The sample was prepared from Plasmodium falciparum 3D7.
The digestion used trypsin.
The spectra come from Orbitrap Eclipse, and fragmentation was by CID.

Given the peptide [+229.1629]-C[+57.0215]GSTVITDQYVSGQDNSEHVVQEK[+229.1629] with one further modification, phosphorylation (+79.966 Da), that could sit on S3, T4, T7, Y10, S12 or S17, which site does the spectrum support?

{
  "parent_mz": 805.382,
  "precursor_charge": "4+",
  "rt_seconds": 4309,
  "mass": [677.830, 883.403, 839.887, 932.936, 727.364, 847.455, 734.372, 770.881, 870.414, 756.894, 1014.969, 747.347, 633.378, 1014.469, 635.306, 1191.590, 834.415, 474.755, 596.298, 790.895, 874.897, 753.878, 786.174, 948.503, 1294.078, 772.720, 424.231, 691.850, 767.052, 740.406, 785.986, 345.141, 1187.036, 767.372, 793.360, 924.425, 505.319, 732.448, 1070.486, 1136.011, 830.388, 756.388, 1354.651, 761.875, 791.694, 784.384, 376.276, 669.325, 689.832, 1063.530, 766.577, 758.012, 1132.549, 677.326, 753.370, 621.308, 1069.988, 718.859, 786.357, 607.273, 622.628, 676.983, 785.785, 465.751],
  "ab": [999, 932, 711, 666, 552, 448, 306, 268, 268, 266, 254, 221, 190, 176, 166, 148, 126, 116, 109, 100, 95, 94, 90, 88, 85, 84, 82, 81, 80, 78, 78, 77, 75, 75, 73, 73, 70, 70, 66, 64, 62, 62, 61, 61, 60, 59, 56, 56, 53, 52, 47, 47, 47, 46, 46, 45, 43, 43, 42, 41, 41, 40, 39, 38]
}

The ions y(9)^2 at 689.832, y(10)^2 at 747.347 and y(12)^2 at 839.887 fit S17 and not S12. The ion evidence from y(12)^2 at 839.887, y(13)^2 at 883.403 and y(14)^2 at 932.936 matches a modified S17 and not a modification on Y10. With the modification on S17 there is a fit to y(12)^2 at 839.887, y(13)^2 at 883.403 and y(14)^2 at 932.936; with it on T7 there is not. [+229.1629]-C[+57.0215]GSTVITDQYVSGQDNS[+79.9663]EHVVQEK[+229.1629], with S17 as the site.

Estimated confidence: 99%
Peak identities: 883.403 is y(13)^2, 839.887 is y(12)^2, 932.936 is y(14)^2, 847.455 is b(6), 734.372 is b(5), 1014.969 is y(15)^2 13C, 747.347 is y(10)^2, 633.378 is y(3), 1014.469 is y(15)^2, 635.306 is b(4), 1191.590 is b(9), 834.415 is y(13)-98^2, 790.895 is y(12)-98^2, 874.897 is y(13)-17^2, 948.503 is b(7), 345.141 is internal TDQ, 924.425 is y(14)-17^2, 505.319 is y(2), 732.448 is y(4), 1070.486 is y(16)-17^2 13C, 1136.011 is y(17)^2, 1354.651 is b(10), 376.276 is y(1), 689.832 is y(9)^2, 1063.530 is b(8), 1069.988 is y(16)-17^2